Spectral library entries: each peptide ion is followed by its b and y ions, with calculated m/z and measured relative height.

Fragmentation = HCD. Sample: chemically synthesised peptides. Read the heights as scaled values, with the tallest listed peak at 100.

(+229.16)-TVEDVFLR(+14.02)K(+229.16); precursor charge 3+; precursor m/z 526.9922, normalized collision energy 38
- 273.700  1% [y2^2+]
- 330.242  2% [y3^2+]
- 331.218  10% [b1]
- 376.276  32% [y1]
- 403.776  3% [y4^2+]
- 430.286  8% [b2]
- 453.310  100% [y5^2+]
- 510.824  8% [y6^2+]
- 559.329  9% [b3]
- 575.345  4% [y7^2+]
- 624.879  12% [y8^2+]
- 674.356  76% [b4]
- 773.424  26% [b5]
- 806.545  2% [y4]
- 920.493  14% [b6]
- 1033.577  3% [b7]
- 1149.683  1% [y7]

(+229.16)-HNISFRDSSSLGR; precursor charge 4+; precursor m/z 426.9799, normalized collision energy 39
- 173.116  1% [y3^2+]
- 175.119  50% [y1]
- 184.118  33% [b1^2+]
- 232.140  32% [y2]
- 241.140  40% [b2^2+]
- 297.682  2% [b3^2+]
- 341.198  2% [b4^2+]
- 345.224  22% [y3]
- 367.229  100% [b1]
- 432.257  20% [y4]
- 439.228  5% [y8^2+]
- 481.272  50% [b2]
- 512.762  20% [y9^2+]
- 519.289  10% [y5]
- 550.296  2% [b7^2+]
- 556.278  96% [y10^2+]
- 606.321  19% [y6]
- 612.820  12% [y11^2+]
- 669.842  3% [y12^2+]
- 680.844  2% [b10^2+]
- 721.348  19% [y7]

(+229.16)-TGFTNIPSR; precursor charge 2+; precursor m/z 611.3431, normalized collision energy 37
- 175.119  40% [y1]
- 262.151  2% [y2]
- 331.218  17% [b1]
- 359.204  29% [y3]
- 388.239  9% [b2]
- 472.288  8% [y4]
- 535.308  19% [b3]
- 586.331  6% [y5]
- 636.355  19% [b4]
- 687.378  9% [y6]
- 750.398  100% [b5]
- 834.447  7% [y7]
- 863.482  40% [b6]
- 891.468  32% [y8]
- 960.535  1% [b7]

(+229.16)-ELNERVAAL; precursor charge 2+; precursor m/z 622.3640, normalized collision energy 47
- 132.102  27% [y1]
- 203.139  21% [y2]
- 274.176  2% [y3]
- 359.213  100% [b1]
- 373.245  1% [y4]
- 436.245  31% [b5^2+]
- 472.297  62% [b2]
- 485.780  4% [b6^2+]
- 521.298  3% [b7^2+]
- 529.346  19% [y5]
- 556.817  1% [b8^2+]
- 586.340  68% [b3]
- 658.388  4% [y6]
- 715.382  35% [b4]
- 772.431  15% [y7]
- 885.515  12% [y8]

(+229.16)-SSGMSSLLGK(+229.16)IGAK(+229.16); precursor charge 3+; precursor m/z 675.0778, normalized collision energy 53
- 317.202  85% [b1]
- 404.234  55% [b2]
- 447.313  20% [y2]
- 461.256  100% [b3]
- 504.334  71% [y3]
- 572.895  3% [y7^2+]
- 592.296  64% [b4]
- 617.418  32% [y4]
- 679.328  55% [b5]
- 766.360  75% [b6]
- 879.444  26% [b7]
- 992.528  11% [b8]
- 1049.550  7% [b9]

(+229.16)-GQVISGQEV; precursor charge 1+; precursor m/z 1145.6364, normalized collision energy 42
- 287.192  30% [b1]
- 415.250  100% [b2]
- 514.319  38% [b3]
- 627.403  10% [b4]
- 714.435  4% [b5]
- 771.456  2% [b6]